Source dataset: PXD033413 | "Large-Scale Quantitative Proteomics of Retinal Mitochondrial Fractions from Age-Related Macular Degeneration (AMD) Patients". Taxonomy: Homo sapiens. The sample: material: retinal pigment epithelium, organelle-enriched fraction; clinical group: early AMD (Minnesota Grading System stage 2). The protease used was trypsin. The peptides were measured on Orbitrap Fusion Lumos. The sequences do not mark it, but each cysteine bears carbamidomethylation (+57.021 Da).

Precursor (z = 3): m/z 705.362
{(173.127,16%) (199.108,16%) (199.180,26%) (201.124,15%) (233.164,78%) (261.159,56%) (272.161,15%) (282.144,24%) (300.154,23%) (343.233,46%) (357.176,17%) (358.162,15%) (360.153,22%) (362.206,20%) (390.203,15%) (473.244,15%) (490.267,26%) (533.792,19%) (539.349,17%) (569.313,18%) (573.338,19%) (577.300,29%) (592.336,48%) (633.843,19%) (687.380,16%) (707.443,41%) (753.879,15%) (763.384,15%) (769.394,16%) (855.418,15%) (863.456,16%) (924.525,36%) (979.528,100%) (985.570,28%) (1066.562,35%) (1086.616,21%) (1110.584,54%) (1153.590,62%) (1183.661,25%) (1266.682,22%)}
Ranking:
* LFETVEELSSPLT[Formyl]AHVTGR, about even
Fragment assignments: TV-CO internal at 173.127, TV internal at 201.124, a2 at 233.164, b2 at 261.159, VEE internal at 358.162, a3 at 362.206, b3 at 390.203, y9++ at 490.267, y5 at 569.313, y11++ at 577.300, y12++ at 633.843, y14-H2O++ at 753.879, y7 at 769.394, y9 at 979.528, y10 at 1066.562, y11 at 1153.590, y12 at 1266.682